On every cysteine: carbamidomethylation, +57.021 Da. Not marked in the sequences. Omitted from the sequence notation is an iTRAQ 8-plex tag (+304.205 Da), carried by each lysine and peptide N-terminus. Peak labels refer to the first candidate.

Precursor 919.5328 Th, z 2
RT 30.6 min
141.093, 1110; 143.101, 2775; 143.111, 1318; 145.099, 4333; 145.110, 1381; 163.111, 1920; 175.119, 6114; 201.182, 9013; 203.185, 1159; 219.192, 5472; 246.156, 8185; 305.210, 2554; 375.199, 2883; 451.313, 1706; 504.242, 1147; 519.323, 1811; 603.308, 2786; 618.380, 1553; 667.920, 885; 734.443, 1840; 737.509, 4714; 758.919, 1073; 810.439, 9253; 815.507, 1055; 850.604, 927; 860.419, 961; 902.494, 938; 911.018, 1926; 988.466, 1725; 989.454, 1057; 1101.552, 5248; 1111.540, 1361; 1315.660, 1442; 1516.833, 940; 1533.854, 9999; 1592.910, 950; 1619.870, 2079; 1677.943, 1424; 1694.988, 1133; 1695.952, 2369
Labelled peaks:
| m/z | ion |
|---|---|
| 175.119 | y1 +R |
| 246.156 | y2 +A |
| 375.199 | y3 +E |
| 504.242 | y4 +E |
| 603.308 | y5 +V |
| 860.419 | y7 +QE |
| 988.466 | y8 +Q |
| 1101.552 | y9 +L |
| 737.509 | b1 +K |
| 850.604 | b2 +L |
| 618.380 | b5 2+ +QQE |
| 667.920 | b6 2+ +V |
| 1592.910 | b8 +EE |
| 911.018 | p-NH3 2+ |
Top hit: KLQQEVEEAR
Confidence in the match: very high
Modifications: only the fixed ones; Formula: C65[13C]14H136N22[15N]2O25; Share of listed intensity explained: 36%; Protein: Moesin/ezrin/radixin homolog 1 (C7M84_016573, A0A3R7PAT7); Location: 536-545; Species: Penaeus vannamei; Observed mass: 1837.051 Da

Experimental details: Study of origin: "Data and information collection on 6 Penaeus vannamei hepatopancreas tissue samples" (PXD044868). The sample derives from Penaeus vannamei. The sample: material: hepatopancreas; treatment: white spot syndrome virus infection; time: 12 h post infection. The enzyme used for digestion was trypsin. Instrument = Q Exactive HF.